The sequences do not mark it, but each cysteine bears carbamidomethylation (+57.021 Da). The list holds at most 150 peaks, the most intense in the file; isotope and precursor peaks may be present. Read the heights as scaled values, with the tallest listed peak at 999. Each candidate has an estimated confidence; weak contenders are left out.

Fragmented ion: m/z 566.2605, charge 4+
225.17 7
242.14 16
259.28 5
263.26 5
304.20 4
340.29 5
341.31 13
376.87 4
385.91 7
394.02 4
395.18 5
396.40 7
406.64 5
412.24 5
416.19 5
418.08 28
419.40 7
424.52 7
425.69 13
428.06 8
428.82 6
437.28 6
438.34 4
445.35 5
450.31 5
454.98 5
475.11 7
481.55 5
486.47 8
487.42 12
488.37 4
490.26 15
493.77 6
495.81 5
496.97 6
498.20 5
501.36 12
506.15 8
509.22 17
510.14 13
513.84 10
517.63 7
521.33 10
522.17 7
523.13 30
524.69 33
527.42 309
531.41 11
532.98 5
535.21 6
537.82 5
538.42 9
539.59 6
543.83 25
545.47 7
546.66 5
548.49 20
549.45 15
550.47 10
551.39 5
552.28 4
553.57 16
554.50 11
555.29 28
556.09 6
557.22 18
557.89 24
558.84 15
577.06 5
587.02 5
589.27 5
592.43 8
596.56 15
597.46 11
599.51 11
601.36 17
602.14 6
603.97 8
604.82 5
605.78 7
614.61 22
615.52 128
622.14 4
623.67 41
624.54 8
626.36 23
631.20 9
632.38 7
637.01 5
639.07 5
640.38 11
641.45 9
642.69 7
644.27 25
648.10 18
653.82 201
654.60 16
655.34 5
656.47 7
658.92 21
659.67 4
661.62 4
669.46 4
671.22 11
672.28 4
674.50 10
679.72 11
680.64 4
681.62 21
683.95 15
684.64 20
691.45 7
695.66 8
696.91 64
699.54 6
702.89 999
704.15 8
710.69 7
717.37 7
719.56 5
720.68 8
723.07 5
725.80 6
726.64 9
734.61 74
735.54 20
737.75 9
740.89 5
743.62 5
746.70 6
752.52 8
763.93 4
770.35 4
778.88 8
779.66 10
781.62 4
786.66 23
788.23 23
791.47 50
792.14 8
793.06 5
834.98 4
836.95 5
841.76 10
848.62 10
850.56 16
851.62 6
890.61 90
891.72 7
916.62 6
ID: GVFDGSKPIDFEDNHEWNR
Certainty: probable
Other contenders: none
Molecular formula: C100H140N28O33; Calculated monoisotopic mass: 2261.0138 Da; Precursor error: -0.4 ppm; Matched intensity: 44%; From protein: Uncharacterized protein (NWMN_0976, A0A0H3KFQ9); Location: 34-52; Residues the ladder does not order: G1-V2, D4-K7, F11-R19
Peak assignments: 623.67 -> y9(2+), 681.62 -> y10(2+), 786.66 -> y12(2+), 524.69 -> y12(3+), 653.82 -> y16(3+), 702.89 -> y17(3+), 788.23 -> b8, 615.52 -> y15(3+) or y9-NH3(2+)

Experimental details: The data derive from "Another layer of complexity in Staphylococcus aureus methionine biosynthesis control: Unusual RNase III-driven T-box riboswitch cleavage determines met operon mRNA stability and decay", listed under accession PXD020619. The specimen is from Staphylococcus aureus subsp. aureus str. Newman. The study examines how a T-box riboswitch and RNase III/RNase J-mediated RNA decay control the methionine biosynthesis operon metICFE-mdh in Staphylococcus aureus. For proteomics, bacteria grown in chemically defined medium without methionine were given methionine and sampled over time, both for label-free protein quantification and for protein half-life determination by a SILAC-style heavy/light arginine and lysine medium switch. enzyme=trypsin. Spectra were acquired by CID fragmentation. The fragment scans are low resolution (about ±0.5 m/z).